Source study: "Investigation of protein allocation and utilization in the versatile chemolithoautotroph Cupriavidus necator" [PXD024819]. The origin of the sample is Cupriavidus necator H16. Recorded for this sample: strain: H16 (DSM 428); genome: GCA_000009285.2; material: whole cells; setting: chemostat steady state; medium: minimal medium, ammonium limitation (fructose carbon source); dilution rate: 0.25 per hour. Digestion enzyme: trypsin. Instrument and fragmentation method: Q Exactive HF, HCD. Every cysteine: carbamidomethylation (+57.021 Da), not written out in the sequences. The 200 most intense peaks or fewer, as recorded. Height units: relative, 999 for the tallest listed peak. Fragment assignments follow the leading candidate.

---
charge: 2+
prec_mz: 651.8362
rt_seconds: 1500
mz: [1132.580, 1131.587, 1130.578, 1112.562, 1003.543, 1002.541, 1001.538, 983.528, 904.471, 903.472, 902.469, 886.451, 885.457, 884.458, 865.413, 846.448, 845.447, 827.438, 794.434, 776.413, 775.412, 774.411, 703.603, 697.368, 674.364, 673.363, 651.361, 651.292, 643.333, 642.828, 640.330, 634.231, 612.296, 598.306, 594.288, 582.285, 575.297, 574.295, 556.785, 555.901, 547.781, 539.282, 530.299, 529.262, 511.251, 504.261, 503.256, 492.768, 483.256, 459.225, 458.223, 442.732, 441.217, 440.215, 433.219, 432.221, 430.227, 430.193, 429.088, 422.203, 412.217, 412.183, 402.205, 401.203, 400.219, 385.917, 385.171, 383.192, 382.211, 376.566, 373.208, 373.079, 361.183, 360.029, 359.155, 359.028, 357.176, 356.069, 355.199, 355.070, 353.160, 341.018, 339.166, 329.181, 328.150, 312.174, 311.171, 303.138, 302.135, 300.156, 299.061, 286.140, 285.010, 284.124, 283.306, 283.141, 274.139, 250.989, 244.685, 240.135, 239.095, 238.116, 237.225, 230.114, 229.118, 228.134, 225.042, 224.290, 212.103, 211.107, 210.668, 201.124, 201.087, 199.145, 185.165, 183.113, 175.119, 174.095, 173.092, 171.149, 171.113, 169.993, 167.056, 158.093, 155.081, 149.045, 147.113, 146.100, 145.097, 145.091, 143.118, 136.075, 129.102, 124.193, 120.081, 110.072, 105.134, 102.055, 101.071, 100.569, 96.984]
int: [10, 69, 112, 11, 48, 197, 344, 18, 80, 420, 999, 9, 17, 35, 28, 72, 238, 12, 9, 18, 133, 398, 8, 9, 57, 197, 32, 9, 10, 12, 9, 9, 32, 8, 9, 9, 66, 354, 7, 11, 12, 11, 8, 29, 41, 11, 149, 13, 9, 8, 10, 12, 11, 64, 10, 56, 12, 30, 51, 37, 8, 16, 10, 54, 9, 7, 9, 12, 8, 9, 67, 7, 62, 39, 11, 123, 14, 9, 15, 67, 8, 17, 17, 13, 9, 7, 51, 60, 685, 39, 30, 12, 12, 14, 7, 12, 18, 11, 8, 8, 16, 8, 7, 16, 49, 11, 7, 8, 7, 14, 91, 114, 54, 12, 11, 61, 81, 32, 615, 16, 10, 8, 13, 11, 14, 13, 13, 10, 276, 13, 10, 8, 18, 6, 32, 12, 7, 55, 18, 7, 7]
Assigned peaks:
175.119  y1
361.183  y3
432.221  y4
503.256  y5
574.295  y6
673.363  y7
774.411  y8
845.447  y9
902.469  y10
1001.538  y11
1130.578  y12
173.092  b2
302.135  b3
401.203  b4
458.223  b5
529.262  b6
158.093  y1-NH3
827.438  y9-H2O
884.458  y10-H2O
442.732  y10-H2O++
983.528  y11-H2O
1112.562  y12-H2O
556.785  y12-H2O++
155.081  b2-H2O
284.124  b3-H2O
383.192  b4-H2O
440.215  b5-H2O
511.251  b6-H2O
612.296  b7-H2O
145.097  a2
274.139  a3
373.208  a4
430.227  a5
642.828  precursor-H2O++
143.118  int. VA-CO
171.113  int. VA
183.113  int. TV-H2O
201.087  int. AE
201.124  int. TV
211.107  int. EV-H2O
212.103  int. GAT-H2O
228.134  int. VGA
229.118  int. EV
230.114  int. GAT
286.140  int. EVG
300.156  int. AEV
329.181  int. VGAT
357.176  int. AEVG
102.055  Imm-E
146.100  a2 M+1
174.095  b2 M+1
303.138  b3 M+1
402.205  b4 M+1
441.217  b5-H2O M+1
504.261  y5 M+1
575.297  y6 M+1
643.333  precursor-H2O++ M+1
674.364  y7 M+1
775.412  y8 M+1
776.413  y8 M+2
846.448  y9 M+1
885.457  y10-H2O M+1
903.472  y10 M+1
904.471  y10 M+2
1002.541  y11 M+1
1003.543  y11 M+2
1131.587  y12 M+1
Plausible peptides:
1) TAEVGATVAAAGER (confident)
Mods: none
Molecular formula: C53H91N17O21
Calculated monoisotopic mass: 1301.6575 Da
Precursor error: +0.2 ppm
Intensity explained: 85%
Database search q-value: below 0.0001
Protein match: Glutamine amidotransferase (H16_A1917, Q0KAF3)
Protein positions: 211-224